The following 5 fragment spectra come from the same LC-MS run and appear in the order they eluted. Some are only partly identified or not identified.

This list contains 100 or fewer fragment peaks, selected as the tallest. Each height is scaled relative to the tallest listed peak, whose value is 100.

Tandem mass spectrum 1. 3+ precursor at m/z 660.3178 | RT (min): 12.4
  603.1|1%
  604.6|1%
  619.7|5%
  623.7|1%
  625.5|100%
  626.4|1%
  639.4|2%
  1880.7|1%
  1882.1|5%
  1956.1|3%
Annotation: no ion series assigned
Suggested sequence: no reliable match

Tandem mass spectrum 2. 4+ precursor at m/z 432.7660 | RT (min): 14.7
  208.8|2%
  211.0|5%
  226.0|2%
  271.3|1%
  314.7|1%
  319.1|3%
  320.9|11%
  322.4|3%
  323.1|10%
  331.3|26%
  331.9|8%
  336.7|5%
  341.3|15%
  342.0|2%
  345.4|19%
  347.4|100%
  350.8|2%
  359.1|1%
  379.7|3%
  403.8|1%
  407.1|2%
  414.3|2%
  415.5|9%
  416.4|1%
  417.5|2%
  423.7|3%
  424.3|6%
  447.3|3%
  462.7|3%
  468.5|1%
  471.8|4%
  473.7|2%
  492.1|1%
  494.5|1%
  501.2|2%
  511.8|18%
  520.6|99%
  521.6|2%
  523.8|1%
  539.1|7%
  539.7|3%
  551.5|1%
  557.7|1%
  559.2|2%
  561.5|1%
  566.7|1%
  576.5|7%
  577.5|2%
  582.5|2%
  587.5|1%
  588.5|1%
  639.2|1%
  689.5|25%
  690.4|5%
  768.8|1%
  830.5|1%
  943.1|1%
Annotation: no ion series assigned
Suggested sequence: no reliable match

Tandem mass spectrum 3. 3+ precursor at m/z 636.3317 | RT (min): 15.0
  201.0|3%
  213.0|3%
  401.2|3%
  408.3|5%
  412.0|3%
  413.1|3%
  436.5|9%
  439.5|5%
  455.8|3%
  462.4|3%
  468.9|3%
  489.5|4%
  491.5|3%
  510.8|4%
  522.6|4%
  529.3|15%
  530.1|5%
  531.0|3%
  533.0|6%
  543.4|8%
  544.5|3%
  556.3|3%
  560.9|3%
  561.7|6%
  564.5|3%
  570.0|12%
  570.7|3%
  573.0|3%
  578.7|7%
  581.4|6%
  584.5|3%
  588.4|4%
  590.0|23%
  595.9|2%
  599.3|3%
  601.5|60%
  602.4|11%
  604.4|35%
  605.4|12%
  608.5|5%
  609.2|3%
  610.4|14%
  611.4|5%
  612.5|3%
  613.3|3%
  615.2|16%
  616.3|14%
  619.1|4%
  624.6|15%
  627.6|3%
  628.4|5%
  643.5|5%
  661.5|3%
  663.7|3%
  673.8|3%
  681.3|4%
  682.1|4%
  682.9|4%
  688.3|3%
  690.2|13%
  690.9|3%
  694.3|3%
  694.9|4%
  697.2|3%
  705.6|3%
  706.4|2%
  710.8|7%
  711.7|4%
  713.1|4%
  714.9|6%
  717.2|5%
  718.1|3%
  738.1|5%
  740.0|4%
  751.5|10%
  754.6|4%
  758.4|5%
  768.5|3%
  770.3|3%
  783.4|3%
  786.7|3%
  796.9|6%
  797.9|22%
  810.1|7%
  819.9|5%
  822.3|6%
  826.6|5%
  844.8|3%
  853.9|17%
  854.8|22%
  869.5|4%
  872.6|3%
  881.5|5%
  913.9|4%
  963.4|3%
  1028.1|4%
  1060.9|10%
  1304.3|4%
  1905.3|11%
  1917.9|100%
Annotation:
601.5: y18-H2O 3+
604.4: y6
590.0: y12 2+
797.9: y16 2+
853.9: y17 2+
529.3: b5
610.4: b6-H2O
690.2: y14 2+
570.0: y17 3+ or b12-H2O 2+
605.4: y6 isotope
751.5: y7
436.5: y4
543.4: b11 2+
810.1: b16 2+
533.0: y10 2+
628.4: b6
530.1: b5 isotope
468.9: y9 2+
786.7: b8
768.5: b8-H2O
Suggested sequence: SIISQVTGGKNAM(+15.99)PAFGGR - very strong, 99%
Explained intensity: 37%

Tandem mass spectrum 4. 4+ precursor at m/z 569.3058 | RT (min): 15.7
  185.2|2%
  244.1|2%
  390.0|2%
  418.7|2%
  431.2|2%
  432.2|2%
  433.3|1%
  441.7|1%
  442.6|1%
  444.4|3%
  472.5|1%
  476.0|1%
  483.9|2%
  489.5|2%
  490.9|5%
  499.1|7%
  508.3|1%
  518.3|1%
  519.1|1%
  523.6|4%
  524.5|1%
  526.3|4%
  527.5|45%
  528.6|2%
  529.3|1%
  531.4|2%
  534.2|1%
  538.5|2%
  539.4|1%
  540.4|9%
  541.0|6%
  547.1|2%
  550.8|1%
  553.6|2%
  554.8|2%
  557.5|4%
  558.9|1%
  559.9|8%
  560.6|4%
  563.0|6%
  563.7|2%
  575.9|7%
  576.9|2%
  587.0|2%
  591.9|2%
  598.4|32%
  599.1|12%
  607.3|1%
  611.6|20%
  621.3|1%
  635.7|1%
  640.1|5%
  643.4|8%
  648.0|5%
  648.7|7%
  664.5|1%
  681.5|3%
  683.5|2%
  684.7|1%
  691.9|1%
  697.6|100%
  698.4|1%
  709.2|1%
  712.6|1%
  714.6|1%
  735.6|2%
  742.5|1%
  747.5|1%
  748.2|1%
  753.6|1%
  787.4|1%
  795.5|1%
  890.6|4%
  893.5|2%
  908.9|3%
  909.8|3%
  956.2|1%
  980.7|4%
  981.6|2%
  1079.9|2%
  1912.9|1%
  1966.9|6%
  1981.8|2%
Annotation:
697.6: y19 3+
527.5: y9 2+
598.4: y11 2+
611.6: b12 2+
540.4: b10 2+
643.4: y18 3+
575.9: b11 2+
563.0: y10 2+
648.0: y12 2+
640.1: b13 2+
490.9: b9 2+
980.7: b9
444.4: y3
909.8: b8
531.4: b10-H2O 2+
981.6: b9 isotope
Suggested sequence: AIYSEGC(+57.02)KAVAAGLNPLDLRR - very strong, 98%
Explained intensity: 63%

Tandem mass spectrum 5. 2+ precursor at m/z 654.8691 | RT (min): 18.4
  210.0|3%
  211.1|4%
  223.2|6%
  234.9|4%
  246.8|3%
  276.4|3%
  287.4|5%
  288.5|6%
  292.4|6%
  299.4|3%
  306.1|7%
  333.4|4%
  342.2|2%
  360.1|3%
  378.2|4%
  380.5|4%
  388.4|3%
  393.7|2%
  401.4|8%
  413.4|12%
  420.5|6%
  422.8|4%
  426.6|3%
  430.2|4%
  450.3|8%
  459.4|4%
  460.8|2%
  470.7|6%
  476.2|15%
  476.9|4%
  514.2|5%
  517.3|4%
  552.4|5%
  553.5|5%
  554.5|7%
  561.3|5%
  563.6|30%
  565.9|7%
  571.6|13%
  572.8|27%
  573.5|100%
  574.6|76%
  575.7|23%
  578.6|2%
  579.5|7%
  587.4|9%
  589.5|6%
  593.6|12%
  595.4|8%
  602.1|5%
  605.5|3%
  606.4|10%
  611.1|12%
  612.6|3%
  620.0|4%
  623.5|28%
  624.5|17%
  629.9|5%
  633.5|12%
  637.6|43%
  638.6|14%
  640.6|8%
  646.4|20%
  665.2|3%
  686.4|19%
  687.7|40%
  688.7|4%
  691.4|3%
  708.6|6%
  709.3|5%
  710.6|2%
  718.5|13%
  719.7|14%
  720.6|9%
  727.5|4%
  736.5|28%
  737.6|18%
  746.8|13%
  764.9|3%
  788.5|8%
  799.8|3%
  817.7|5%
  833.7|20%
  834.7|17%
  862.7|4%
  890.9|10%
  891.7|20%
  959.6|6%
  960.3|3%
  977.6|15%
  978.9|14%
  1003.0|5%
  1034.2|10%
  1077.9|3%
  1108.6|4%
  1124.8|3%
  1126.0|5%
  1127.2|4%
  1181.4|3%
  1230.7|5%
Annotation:
573.5: y5
623.5: b6
736.5: b7
833.7: y7 or b8
686.4: y6
476.2: b5 or y4
977.6: y9
718.5: b7-H2O
595.4: a6
401.4: b4-H2O
959.6: y9-H2O
276.4: y2
605.5: b6-H2O
1124.8: y10
Suggested sequence: LAFSGFIPTVTR - very strong, 99%
Explained intensity: 26%

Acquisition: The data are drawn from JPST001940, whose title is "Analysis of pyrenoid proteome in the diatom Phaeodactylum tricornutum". Origin (species): Phaeodactylum tricornutum. Digestion: trypsin. The instrument used was LTQ Orbitrap. Fragment tolerance: 0.5 m/z.